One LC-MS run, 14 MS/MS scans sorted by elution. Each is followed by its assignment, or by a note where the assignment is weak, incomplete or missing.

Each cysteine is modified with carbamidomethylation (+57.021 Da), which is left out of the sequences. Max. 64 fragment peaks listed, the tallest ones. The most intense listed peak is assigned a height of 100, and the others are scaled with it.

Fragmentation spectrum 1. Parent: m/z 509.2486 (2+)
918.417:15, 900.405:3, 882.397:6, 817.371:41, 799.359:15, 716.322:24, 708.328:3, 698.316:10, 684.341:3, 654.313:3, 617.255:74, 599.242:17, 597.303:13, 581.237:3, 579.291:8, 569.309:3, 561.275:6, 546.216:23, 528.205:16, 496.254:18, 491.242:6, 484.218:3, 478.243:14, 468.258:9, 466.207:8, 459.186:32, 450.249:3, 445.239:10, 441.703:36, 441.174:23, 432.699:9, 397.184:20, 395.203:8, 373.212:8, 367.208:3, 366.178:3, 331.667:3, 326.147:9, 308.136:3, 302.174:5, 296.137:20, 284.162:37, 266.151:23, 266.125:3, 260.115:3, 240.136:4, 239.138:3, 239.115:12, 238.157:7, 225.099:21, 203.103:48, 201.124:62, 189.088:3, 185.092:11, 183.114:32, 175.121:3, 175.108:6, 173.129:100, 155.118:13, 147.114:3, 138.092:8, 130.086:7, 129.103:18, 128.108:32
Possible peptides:
1. VTTVASHTSD 99%
Precursor error: +5.1 ppm
Share of listed intensity explained: 70%
Organism: Homo sapiens
Termini: one end was not made by the enzyme
Ion assignments:
mz,ion
173.129,a2
175.108,internal TT-CO
183.114,b2-H2O
185.092,internal TT-H2O
189.088,internal TS
201.124,b2
203.103,internal TT
225.099,internal SH
239.115,internal HT
284.162,b3-H2O
296.137,internal ASH
302.174,b3
308.136,internal SHT-H2O
326.147,internal SHT
373.212,internal TTVA
395.203,internal VASH
397.184,internal ASHT
441.174,y4-H2O
459.186,y4
528.205,y5-H2O
546.216,y5
599.242,y6-H2O
617.255,y6
698.316,y7-H2O
716.322,y7
799.359,y8-H2O
817.371,y8
900.405,y9-H2O
918.417,y9

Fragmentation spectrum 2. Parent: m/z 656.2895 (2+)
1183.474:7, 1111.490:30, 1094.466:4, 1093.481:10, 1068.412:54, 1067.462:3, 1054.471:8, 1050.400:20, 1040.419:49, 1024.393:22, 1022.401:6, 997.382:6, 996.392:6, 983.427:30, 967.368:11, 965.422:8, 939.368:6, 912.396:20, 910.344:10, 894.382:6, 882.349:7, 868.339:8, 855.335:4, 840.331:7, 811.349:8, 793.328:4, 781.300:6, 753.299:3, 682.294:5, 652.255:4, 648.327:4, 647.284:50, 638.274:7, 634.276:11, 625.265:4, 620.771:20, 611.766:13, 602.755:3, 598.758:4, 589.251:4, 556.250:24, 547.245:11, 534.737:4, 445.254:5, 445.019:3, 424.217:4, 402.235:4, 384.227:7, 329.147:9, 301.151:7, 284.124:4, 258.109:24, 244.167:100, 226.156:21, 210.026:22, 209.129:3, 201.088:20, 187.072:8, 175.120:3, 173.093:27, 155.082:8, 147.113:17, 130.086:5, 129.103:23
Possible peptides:
1. AEGAATEEEGTPK + a sodium ion in place of a proton (+21.982 Da) (site open) 90%
Organism: Homo sapiens
Ion assignments:
mz,ion
129.103,y1-H2O
130.086,y1-NH3
147.113,y1
173.093,a2
187.072,internal EG
201.088,b2
226.156,y2-H2O
244.167,y2
258.109,b3
301.151,a4
329.147,b4
384.227,y4-H2O
402.235,y4
547.245,y11-H2O++
556.250,y11++
611.766,y12-H2O++
620.771,y12++
647.284,prec-H2O++
652.255,b7
781.300,b8
811.349,y7
882.349,a9
894.382,y8-H2O
910.344,b9
912.396,y8
939.368,a10
965.422,y9-H2O
967.368,b10
983.427,y9
1040.419,a11
1050.400,b11-H2O
1054.471,y10
1068.412,b11
1093.481,y11-H2O
1094.466,y11-NH3
1111.490,y11

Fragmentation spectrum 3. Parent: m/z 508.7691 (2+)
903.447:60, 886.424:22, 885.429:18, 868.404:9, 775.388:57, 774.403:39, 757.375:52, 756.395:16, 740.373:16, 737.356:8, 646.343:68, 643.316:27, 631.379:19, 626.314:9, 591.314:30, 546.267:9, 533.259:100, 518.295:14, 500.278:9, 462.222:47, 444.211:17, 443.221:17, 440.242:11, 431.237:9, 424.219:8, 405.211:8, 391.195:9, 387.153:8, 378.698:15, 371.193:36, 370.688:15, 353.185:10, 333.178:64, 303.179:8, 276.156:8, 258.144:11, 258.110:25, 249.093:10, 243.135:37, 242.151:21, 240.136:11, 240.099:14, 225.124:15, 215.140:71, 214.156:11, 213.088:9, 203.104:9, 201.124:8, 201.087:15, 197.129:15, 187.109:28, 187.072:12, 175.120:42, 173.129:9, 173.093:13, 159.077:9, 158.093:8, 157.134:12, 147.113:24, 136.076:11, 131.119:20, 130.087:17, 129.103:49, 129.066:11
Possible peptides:
1. IQ[Deamidated]QIAEGEK 60%
2. IQQ[Deamidated]IAEGEK 40%
The site of the modification is ambiguous.
Organism: Homo sapiens
Ion assignments (first sequence):
mz,ion
129.103,y1-H2O
130.087,y1-NH3
147.113,y1
159.077,internal EG-CO
173.093,internal AE-CO
187.072,internal EG
201.087,internal AE
214.156,internal QI-CO
215.140,a2
225.124,b2-H2O
242.151,internal QI
243.135,b2
258.110,internal Q[Deamidated]Q
258.144,y2-H2O
276.156,y2
333.178,y3
353.185,b3-H2O
371.193,b3
378.698,y7-H2O++
387.153,internal AEGE
443.221,y8-H2O++
444.211,y4-H2O
462.222,y4
533.259,y5
646.343,y6
756.395,y7-H2O
757.375,y7-NH3
774.403,y7
885.429,y8-H2O
886.424,y8-NH3
903.447,y8

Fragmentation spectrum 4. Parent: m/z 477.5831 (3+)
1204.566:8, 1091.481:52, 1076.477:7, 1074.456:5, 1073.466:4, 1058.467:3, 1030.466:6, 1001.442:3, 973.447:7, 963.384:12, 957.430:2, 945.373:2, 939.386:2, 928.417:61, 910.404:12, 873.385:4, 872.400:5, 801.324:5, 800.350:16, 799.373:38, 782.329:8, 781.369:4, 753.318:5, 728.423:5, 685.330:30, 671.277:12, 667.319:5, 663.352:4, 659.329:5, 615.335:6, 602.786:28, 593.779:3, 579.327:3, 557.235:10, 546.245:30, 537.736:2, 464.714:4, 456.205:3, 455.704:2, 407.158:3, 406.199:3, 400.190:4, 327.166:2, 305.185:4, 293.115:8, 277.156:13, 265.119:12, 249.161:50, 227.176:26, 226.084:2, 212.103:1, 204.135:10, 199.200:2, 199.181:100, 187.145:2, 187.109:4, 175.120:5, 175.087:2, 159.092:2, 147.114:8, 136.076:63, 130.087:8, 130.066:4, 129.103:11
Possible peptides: no reliable match

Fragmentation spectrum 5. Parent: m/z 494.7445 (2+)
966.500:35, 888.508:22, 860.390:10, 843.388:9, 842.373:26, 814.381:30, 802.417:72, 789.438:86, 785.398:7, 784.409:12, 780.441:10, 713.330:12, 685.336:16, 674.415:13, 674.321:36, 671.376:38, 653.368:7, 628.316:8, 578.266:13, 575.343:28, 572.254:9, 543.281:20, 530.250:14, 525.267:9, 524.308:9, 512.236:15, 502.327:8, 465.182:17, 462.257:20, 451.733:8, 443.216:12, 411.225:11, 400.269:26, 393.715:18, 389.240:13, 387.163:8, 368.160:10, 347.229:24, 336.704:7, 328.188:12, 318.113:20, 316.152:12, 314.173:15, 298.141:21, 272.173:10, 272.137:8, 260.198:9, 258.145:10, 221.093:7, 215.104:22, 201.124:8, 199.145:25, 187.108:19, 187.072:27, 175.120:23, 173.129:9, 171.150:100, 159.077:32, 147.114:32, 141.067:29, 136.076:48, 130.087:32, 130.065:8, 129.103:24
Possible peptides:
1. GEMFILEK with a sodium ion in place of a proton (+21.982 Da); the site is not settled 90%
Organism: Homo sapiens
Ion assignments:
mz,ion
129.103,y1-H2O
130.087,y1-NH3
147.114,y1
159.077,a2
187.072,b2
298.141,y2
318.113,b3
411.225,y3
465.182,b4
524.308,y4
525.267,internal FILE[Cation:Na]
578.266,b5
653.368,y5-H2O
671.376,y5
784.409,y6-H2O
785.398,y6-NH3
802.417,y6
814.381,a7
842.373,b7

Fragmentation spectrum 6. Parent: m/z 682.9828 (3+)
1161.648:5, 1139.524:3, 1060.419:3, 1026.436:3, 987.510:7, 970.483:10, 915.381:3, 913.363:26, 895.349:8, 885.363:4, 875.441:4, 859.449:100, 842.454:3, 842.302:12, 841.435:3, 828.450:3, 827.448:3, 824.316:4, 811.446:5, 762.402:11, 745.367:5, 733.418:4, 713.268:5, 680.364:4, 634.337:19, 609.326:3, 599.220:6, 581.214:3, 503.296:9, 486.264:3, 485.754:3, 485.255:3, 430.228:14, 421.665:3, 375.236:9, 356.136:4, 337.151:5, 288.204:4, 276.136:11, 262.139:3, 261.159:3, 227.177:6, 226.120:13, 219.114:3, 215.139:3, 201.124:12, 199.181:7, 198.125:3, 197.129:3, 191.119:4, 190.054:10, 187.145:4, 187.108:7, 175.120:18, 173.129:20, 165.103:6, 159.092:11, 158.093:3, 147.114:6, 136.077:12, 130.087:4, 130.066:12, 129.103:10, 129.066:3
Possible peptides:
1. HW[Dioxidation]NEWGAFQPQMQSLR 90%
Precursor error: +4.9 ppm
Share of listed intensity explained: 68%
Organism: Homo sapiens
Ion assignments:
mz,ion
129.066,internal GA
158.093,y1-NH3
159.092,imm W
173.129,internal SL-CO
175.120,y1
191.119,internal AF-CO
198.125,internal QP-CO
201.124,internal SL
219.114,internal AF
226.120,internal QP
276.136,internal FQ
288.204,y2
356.136,b2
375.236,y3
421.665,b6++
430.228,y7++
485.255,y8-H2O++
485.754,y8-H2O++ iso1
486.264,y4-NH3
503.296,y4
581.214,b4-H2O
599.220,b4
634.337,y5
745.367,y6-NH3
762.402,y6
824.316,b6-H2O
841.435,y7-H2O
859.449,y7
885.363,a7
895.349,b7-H2O
913.363,b7
970.483,y8-NH3
987.510,y8

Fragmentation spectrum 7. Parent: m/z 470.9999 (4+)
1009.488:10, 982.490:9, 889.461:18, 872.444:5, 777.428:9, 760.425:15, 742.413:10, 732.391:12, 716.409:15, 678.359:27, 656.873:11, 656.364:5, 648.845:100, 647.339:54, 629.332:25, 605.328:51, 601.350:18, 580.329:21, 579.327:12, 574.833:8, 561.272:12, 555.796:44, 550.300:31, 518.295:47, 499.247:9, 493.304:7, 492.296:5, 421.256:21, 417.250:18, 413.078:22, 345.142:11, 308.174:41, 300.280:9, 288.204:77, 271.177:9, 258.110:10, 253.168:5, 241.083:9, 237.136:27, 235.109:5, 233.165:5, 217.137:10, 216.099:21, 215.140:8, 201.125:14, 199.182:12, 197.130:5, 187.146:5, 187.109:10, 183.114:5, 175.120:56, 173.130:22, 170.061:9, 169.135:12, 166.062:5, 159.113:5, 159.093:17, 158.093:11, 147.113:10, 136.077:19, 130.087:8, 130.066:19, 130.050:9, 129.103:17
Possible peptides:
1. VHALEQVSQELETQ[Deamidated]LR 99%
Precursor error: +3.5 ppm
Share of listed intensity explained: 48%
Organism: Homo sapiens
Ion assignments:
mz,ion
158.093,y1-NH3
159.113,internal VS-CO
175.120,y1
187.109,internal VS
216.099,internal SQ
237.136,b2
258.110,internal EQ
271.177,y2-NH3
288.204,y2
308.174,b3
345.142,internal SQE
417.250,y3
421.256,b4
518.295,y4
550.300,b5
629.332,y5-H2O
647.339,y5
678.359,b6
742.413,y6-H2O
760.425,y6
777.428,b7
872.444,y7-NH3
889.461,y7

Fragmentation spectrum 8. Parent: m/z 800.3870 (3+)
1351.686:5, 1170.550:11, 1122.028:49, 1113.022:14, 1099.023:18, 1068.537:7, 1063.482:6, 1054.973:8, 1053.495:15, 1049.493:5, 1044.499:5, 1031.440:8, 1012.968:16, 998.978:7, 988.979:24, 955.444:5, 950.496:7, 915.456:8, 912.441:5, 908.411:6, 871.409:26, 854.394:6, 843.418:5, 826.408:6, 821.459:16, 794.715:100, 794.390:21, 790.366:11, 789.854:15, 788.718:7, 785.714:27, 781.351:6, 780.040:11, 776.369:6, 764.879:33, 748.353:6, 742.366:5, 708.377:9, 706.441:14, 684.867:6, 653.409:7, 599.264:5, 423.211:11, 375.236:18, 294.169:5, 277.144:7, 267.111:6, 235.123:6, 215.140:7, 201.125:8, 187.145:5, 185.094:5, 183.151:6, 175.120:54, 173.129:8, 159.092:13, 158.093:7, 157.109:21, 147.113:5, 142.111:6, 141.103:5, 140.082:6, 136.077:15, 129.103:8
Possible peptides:
1. RHEFTAECPSVLELGFETVR and a sodium ion in place of a proton (+21.982 Da), position not fixed by the fragments 90%
Organism: Homo sapiens
Ion assignments:
mz,ion
157.109,y1-H2O
158.093,y1-NH3
173.129,internal TV-CO
175.120,y1
185.094,internal PS
201.125,internal TV
267.111,internal HE
277.144,b2-NH3
294.169,b2
375.236,y3
423.211,b3
599.264,b10-H2O++
684.867,y12++
708.377,y6
742.366,b6
748.353,y19+++
764.879,y13++
781.351,b13-NH3++
789.854,b13++
794.390,prec-H2O+++
794.715,prec-NH3+++
821.459,y7
843.418,a7
871.409,b7
955.444,y8-NH3
988.979,y17++
1012.968,b17++
1031.440,b8
1044.499,y18-H2O++
1053.495,y18++
1054.973,b18-NH3++
1063.482,b18++
1068.537,y9-NH3
1113.022,b19++
1122.028,y19++
1351.686,y12-NH3

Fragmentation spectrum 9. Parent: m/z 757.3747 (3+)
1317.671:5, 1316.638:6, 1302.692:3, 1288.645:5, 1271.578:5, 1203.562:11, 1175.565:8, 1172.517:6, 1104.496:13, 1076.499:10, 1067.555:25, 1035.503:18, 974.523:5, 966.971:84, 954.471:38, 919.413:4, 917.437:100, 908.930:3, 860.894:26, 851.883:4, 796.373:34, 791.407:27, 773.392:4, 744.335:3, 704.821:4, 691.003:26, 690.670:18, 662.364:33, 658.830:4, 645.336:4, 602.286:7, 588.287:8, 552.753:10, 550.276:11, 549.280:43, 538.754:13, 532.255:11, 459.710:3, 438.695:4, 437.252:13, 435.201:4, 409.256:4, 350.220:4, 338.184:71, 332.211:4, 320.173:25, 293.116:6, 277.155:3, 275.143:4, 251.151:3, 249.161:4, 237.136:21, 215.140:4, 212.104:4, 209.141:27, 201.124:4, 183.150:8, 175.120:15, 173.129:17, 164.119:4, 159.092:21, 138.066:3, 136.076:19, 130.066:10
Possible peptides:
1. SLHVLEGCWVLYELPNYR plus a sodium ion in place of a proton (+21.982 Da), site not determined 90%
Organism: Homo sapiens
Ion assignments:
mz,ion
136.076,imm Y
159.092,imm W
173.129,a2
175.120,y1
201.124,b2
209.141,internal HV-CO
212.104,internal PN
237.136,internal HV
249.161,internal LY-CO
251.151,internal LH
275.143,y4++
277.155,internal LY
293.116,internal YE
320.173,b3-H2O
338.184,b3
350.220,internal LHV
409.256,a4
435.201,y3-NH3
437.252,b4
459.710,b8++
532.255,y4-NH3
549.280,y4
552.753,b9++
602.286,b10++
645.336,y5-NH3
658.830,b11++
662.364,y5
690.670,y16+++
691.003,y16+++ iso1
773.392,y6-H2O
791.407,y6
851.883,y13-H2O++
860.894,y13++
908.930,y14-NH3++
917.437,y14++
954.471,y7
966.971,b16++
1035.503,y16++
1067.555,y8
1076.499,a9
1104.496,b9
1175.565,a10
1203.562,b10
1288.645,a11
1316.638,b11

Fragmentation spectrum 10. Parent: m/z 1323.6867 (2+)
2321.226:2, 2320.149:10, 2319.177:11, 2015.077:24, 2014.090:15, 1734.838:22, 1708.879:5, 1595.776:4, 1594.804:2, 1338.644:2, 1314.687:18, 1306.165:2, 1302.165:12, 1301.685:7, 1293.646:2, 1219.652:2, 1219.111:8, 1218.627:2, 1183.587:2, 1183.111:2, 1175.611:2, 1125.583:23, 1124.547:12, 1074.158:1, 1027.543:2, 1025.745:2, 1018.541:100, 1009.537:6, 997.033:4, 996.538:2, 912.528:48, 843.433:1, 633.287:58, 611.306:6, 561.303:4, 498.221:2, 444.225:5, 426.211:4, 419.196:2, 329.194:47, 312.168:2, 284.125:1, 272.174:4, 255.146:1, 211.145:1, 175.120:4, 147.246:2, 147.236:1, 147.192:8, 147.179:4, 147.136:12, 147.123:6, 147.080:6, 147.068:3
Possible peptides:
1. IPADVDPLTITSSLSSDGVLTVNGPR with a sodium ion in place of a proton (+21.982 Da); the site is not settled 40%
Ion assignments:
mz,ion
175.120,y1
211.145,b2
255.146,y2-NH3
272.174,y2
312.168,y3-NH3
329.194,y3
419.196,b4
426.211,y4-NH3
633.287,b6
843.433,b8
912.528,y9
1009.537,y10-H2O
1027.543,y10
1183.111,y23++
1183.587,y12-H2O
1218.627,y24++
1314.687,y13
1734.838,b17
2014.090,y20
2015.077,y20 iso1

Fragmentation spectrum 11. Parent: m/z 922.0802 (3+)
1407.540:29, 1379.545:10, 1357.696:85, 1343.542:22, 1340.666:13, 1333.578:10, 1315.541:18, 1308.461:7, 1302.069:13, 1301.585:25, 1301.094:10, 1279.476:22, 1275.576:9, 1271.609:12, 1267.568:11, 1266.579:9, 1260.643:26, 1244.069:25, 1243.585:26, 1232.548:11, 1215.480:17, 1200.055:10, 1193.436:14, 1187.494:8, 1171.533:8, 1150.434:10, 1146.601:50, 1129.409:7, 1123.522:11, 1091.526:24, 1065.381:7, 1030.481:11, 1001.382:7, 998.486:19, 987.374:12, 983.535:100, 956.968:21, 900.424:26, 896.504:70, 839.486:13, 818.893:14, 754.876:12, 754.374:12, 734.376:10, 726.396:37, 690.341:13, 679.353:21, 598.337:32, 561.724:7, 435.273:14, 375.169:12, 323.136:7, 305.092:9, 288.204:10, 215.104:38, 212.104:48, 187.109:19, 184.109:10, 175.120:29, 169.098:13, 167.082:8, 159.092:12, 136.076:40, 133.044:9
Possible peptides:
1. VDSGCWM[Oxidation]LYEQPNYSGLQYFLR, carrying a sodium ion in place of a proton (+21.982 Da) at an undetermined site 85%
Organism: Homo sapiens
Ion assignments:
mz,ion
133.044,imm C(cam)
136.076,imm Y
159.092,imm W
175.120,y1
184.109,internal PN-CO
187.109,a2
212.104,internal PN
215.104,b2
288.204,y2
305.092,internal SGC
375.169,internal PNY
435.273,y3
598.337,y4
679.353,y11++
726.396,y5
734.376,y12-H2O++
818.893,y13++
839.486,y6
896.504,y7
900.424,y14++
956.968,y15++
983.535,y8
998.486,y16-CH4SO++
1030.481,y16++
1091.526,y17-CH4SO++
1123.522,y17++
1146.601,y9
1215.480,b10-CH4SO
1260.643,y10
1275.576,y20++
1279.476,b10
1340.666,y11-NH3
1343.542,b11-CH4SO
1357.696,y11
1379.545,a11
1407.540,b11

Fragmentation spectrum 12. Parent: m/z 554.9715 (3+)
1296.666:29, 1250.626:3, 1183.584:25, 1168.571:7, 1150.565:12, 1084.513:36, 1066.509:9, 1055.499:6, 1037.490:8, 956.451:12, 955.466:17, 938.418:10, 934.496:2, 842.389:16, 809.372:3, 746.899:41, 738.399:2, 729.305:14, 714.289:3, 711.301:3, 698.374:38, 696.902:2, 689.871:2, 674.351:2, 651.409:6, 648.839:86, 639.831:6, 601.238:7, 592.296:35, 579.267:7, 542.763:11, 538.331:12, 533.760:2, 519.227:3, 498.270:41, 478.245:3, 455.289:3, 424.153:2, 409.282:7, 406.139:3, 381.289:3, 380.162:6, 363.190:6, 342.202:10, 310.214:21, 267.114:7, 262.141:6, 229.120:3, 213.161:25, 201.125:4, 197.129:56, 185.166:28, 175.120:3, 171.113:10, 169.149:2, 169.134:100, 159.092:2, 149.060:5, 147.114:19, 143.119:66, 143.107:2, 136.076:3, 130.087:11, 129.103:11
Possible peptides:
1. GLPVLVELLQSETDK with a sodium ion in place of a proton (+21.982 Da) (unlocalised) 90%
Organism: Homo sapiens
Ion assignments:
mz,ion
129.103,y1-H2O
130.087,y1-NH3
143.119,a2
147.114,y1
169.134,internal PV-CO
171.113,b2
185.166,internal VL-CO
197.129,internal PV
201.125,internal VE-CO
213.161,internal VL
229.120,internal VE
262.141,y2
310.214,internal LPV
342.202,internal LVE
363.190,y3
409.282,internal PVLV
455.289,internal LVEL
478.245,y8++
498.270,y13+++
533.760,y9-H2O++
542.763,y9++
592.296,y10++
601.238,y5
639.831,y11-H2O++
648.839,y11++
651.409,internal PVLVEL
698.374,y12++
711.301,y6-H2O
729.305,y6
746.899,y13++
842.389,y7
955.466,y8
1066.509,y9-H2O
1084.513,y9
1183.584,y10
1296.666,y11

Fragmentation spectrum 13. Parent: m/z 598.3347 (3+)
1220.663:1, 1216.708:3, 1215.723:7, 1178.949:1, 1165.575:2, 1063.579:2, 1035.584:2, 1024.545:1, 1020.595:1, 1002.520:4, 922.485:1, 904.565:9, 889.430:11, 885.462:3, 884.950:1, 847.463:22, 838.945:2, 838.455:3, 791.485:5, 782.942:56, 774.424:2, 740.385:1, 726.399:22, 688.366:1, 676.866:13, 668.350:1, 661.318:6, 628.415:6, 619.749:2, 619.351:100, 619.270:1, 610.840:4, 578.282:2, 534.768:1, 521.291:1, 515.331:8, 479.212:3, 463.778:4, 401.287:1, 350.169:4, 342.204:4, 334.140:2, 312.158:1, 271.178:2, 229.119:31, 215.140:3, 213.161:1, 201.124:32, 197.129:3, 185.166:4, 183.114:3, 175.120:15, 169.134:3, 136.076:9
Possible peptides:
1. VEIVDPVDIYLNLLR, carrying a sodium ion in place of a proton (+21.982 Da) at an undetermined site 90%
Organism: Homo sapiens
Ion assignments:
mz,ion
136.076,imm Y
169.134,internal PV-CO
175.120,y1
185.166,internal IV-CO
197.129,internal PV
201.124,a2
213.161,internal IV
229.119,b2
271.178,y2-NH3
312.158,internal VDP
334.140,internal PVD[Cation:Na]
342.204,b3
350.169,internal VD[Cation:Na]I
401.287,y3
515.331,y4
521.291,y8++
610.840,y10-NH3++
619.351,y10++
628.415,y5
668.350,y11-NH3++
676.866,y11++
726.399,y12++
774.424,y13-NH3++
782.942,y13++
791.485,y6
838.455,y14-H2O++
838.945,y14-NH3++
847.463,y14++
889.430,b8
904.565,y7
1002.520,b9
1024.545,y8-NH3
1165.575,b10
1220.663,y10-NH3

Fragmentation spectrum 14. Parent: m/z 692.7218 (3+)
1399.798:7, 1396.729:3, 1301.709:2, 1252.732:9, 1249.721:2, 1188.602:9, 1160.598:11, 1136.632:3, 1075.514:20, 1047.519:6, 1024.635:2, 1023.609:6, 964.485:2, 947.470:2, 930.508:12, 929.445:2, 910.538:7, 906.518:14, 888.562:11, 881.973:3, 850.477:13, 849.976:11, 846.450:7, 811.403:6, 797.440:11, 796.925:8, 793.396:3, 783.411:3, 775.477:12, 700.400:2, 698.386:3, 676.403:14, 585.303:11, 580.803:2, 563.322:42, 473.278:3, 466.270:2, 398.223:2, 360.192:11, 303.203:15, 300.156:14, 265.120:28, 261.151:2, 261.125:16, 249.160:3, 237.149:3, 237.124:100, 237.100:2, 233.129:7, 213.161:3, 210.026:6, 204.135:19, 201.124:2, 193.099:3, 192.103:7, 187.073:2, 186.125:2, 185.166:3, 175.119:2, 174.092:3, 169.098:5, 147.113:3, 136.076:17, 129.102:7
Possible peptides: none found

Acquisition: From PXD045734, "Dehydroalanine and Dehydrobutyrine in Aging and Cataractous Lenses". Taxon: Homo sapiens. Experimental condition: material: lens fiber cells; extract: urea-insoluble fraction. Digest: trypsin. Mass spectrometer: Q Exactive. Fragmentation method: HCD.